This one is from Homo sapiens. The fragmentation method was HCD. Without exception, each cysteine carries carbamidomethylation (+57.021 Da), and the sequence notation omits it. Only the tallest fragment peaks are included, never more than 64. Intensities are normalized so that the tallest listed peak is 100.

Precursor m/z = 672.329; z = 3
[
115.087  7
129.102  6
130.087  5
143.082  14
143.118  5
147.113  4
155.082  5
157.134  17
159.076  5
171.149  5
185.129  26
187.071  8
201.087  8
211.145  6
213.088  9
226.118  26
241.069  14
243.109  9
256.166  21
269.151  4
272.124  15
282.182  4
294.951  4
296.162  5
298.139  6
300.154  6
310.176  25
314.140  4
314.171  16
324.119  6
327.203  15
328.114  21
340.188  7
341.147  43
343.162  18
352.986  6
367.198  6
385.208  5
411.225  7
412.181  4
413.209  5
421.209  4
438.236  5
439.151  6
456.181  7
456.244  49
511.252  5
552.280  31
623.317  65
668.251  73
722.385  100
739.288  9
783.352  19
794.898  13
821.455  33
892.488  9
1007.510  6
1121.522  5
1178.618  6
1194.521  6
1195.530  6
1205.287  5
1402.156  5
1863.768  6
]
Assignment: LAAAEPDDPQDAVVANQYK
Probability correct: 99%
Chemical formula: C87H135N23O32
Calculated mass: 2013.9643 Da
Protein: Ubiquitin-conjugating enzyme E2 K (UBE2K, P61086)
Residues: 117-135
Observed mass: 2013.965 Da
Order not fixed by the main ion series: L1-A2, P6-D8, P9-Q10
Marked peaks:
[
115.087  7 <int. AA-CO>
129.102  6 <y1-H2O>
130.087  5 <y1-NH3>
143.082  14 <int. AA>
143.118  5 <none>
147.113  4 <y1>
155.082  5 <none>
157.134  17 <a2>
159.076  5 <int. DA-CO>
171.149  5 <none>
185.129  26 <b2>
187.071  8 <int. DA>
201.087  8 <int. AE>
211.145  6 <none>
213.088  9 <int. PD>
226.118  26 <int. PQ>
241.069  14 <none>
243.109  9 <int. NQ>
256.166  21 <b3>
269.151  4 <none>
272.124  15 <int. AAE>
282.182  4 <none>
294.951  4 <none>
296.162  5 <none>
298.139  6 <int. AEP>
300.154  6 <none>
310.176  25 <y2>
314.140  4 <none>
314.171  16 <none>
324.119  6 <none>
327.203  15 <b4>
328.114  21 <int. PDD>
340.188  7 <none>
341.147  43 <int. DPQ>
343.162  18 <int. AAAE>
352.986  6 <none>
367.198  6 <none>
385.208  5 <int. DAVV>
411.225  7 <y7++>
412.181  4 <int. PQDA>
413.209  5 <none>
421.209  4 <y3-NH3>
438.236  5 <y3>
439.151  6 <none>
456.181  7 <none>
456.244  49 <b5>
511.252  5 <int. PQDAV>
552.280  31 <y4>
623.317  65 <y5>
668.251  73 <int. PDDPQD>
722.385  100 <y6>
739.288  9 <none>
783.352  19 <b8>
794.898  13 <none>
821.455  33 <y7>
892.488  9 <y8>
1007.510  6 <y9>
1121.522  5 <none>
1178.618  6 <none>
1194.521  6 <b12>
1195.530  6 <b12 isotope>
1205.287  5 <none>
1402.156  5 <none>
1863.768  6 <none>
]